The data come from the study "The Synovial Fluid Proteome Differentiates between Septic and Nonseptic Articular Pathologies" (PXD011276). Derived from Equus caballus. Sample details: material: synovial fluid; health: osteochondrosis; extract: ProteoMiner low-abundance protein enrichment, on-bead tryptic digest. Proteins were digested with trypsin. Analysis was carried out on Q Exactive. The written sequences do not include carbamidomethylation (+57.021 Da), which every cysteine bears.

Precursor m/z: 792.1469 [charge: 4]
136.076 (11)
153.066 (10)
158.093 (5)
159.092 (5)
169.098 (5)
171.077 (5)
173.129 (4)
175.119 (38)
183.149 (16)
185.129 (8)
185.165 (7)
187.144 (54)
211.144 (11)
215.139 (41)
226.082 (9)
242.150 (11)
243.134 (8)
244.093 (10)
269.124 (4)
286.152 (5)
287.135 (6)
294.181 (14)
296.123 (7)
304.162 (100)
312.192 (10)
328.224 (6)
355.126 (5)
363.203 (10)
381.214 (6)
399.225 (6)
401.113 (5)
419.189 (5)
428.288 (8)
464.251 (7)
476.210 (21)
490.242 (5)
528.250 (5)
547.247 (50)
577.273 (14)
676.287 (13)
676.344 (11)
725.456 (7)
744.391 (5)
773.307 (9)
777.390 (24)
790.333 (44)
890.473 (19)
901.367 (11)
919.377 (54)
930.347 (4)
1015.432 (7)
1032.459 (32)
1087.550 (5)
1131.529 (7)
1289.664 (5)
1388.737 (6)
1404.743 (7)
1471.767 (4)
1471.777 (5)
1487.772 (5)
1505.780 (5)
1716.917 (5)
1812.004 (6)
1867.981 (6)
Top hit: TILQMSLDHHIVTPLTSM[+15.9949]VIENEAGDER (prob. 0.60); alternatively TILQM[+15.9949]SLDHHIVTPLTSMVIENEAGDER (prob. 0.40)
Protein: Inter-alpha-trypsin inhibitor heavy chain 2 (ITIH2, F7DAF6)
Annotation (best match): 304.162 -> y2 | 187.144 -> a2 | 919.377 -> y8 | 547.247 -> y5 | 790.333 -> y7 | 215.139 -> b2 | 175.119 -> y1 | 1032.459 -> y9 | 476.210 -> y4 | 183.149 -> int(PL-CO) | 294.181 -> int(TPL-H2O) | 676.287 -> y6 | 211.144 -> int(PL) | 901.367 -> y8-H2O | 242.150 -> int(LQ) | 312.192 -> int(TPL) | 244.093 -> int(EN) | 226.082 -> int(EN-H2O) | 773.307 -> y7-NH3 | 243.134 -> int(IE) | 1131.529 -> y10 | 1015.432 -> y9-NH3 | 399.225 -> int(PLTS) | 287.135 -> y2-NH3 | 1388.737 -> b12 | 328.224 -> b3 | 1289.664 -> b11 | 419.189 -> y3 | 286.152 -> y2-H2O | 1471.777 -> b13-H2O | 158.093 -> y1-NH3